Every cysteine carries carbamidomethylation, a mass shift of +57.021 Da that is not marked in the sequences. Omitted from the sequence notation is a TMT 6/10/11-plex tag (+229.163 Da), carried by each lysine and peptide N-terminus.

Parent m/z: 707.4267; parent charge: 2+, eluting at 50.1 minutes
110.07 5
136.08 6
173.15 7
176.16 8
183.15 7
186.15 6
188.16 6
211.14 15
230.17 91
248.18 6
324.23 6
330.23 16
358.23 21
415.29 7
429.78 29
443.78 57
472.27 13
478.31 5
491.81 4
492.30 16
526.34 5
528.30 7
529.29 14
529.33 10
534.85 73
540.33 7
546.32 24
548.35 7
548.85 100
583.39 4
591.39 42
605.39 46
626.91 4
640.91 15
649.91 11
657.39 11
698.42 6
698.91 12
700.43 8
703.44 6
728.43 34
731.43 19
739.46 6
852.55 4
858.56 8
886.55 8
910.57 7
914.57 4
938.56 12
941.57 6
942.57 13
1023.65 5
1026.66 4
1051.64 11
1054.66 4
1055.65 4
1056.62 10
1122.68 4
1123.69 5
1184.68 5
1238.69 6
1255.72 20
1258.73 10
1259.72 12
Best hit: QNGKPLIAD
Assignment confidence: 99%
Calculated mass: 1412.8393 Da; Precursor mass error: -0.3 ppm; Backbone bonds with an ion: 8 of 8; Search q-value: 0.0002; Observed mass: 1412.839 Da; Stretches of unproven order: none
Annotated peaks: 230.17 [whole tag], 324.23 [internal PLI], 330.23 [a1], 358.23 [b1], 443.78 [b4++], 472.27 [b2], 492.30 [b5++], 528.30 [y5], 529.29 [b3], 529.33 [internal NGK], 540.33 [b6-NH3++], 548.85 [b6++], 605.39 [b7++], 640.91 [b8++], 698.42 [p-H2O++], 698.91 [p-NH3++], 858.56 [a4], 886.55 [b4], 942.57 [y7], 1056.62 [y8]

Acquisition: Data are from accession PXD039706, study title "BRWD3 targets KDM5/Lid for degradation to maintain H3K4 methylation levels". The sample comes from Drosophila melanogaster. The sample: material: embryos; time: 18-24 h after egg laying; extract: anti-HA immunoprecipitation; mixed conditions: BRWD3-HA IP and Oregon-R control IP, 3 replicates each. The protease here was trypsin. MS2 spectra: HCD, acquired on Orbitrap Fusion.